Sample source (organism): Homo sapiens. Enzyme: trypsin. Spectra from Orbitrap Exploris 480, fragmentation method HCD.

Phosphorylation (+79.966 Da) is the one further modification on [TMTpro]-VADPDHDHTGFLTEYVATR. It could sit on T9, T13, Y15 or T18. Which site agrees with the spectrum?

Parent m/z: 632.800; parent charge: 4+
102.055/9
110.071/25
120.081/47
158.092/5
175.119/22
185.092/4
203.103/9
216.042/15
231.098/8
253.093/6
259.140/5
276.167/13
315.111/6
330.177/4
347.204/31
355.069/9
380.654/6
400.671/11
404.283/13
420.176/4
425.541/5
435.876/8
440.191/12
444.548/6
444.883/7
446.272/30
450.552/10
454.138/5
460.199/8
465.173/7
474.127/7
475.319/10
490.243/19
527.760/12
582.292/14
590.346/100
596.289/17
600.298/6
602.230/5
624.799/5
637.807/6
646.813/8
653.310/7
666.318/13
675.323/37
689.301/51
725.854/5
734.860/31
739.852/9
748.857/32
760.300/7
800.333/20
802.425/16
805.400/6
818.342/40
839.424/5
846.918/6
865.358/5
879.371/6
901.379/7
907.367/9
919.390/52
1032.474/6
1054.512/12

Looking at y5 at 689.301 and y6 at 818.342, the match is with Y15, not with T13. Fits Y15, not T18: y2 at 276.167, y3 at 347.204 and y4 at 446.272. What is seen for y5 at 689.301, y6 at 818.342 and y7 at 919.390 fits Y15 and does not fit T9. The modified residue is Y15: [TMTpro]-VADPDHDHTGFLTEY[Phospho]VATR.

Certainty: 99%
What each peak is: 102.055: imm E, 110.071: imm H, 120.081: imm F, 158.092: y1-NH3, 175.119: y1, 203.103: TE-CO internal, 216.042: imm Y(ph), 231.098: TE internal, 253.093: DH internal, 259.140: y2-NH3, 276.167: y2, 330.177: y3-NH3, 347.204: y3, 400.671: y6-H2O++, 404.283: b1, 446.272: y4, 450.552: b10+++, 460.199: y7++, 465.173: DPDH internal, 474.127: TEY[Phospho] internal, 475.319: b2, 527.760: b7++, 590.346: b3, 596.289: b8++, 602.230: PDHDH internal, 637.807: b9-H2O++, 646.813: b9++, 666.318: b10-H2O++, 675.323: b10++, 689.301: y5, 739.852: b11-H2O++, 748.857: b11++, 800.333: y6-H2O, 802.425: b5, 805.400: b12++, 818.342: y6, 846.918: b13-H2O++, 901.379: y7-H2O, 919.390: y7, 1032.474: y8, 1054.512: b7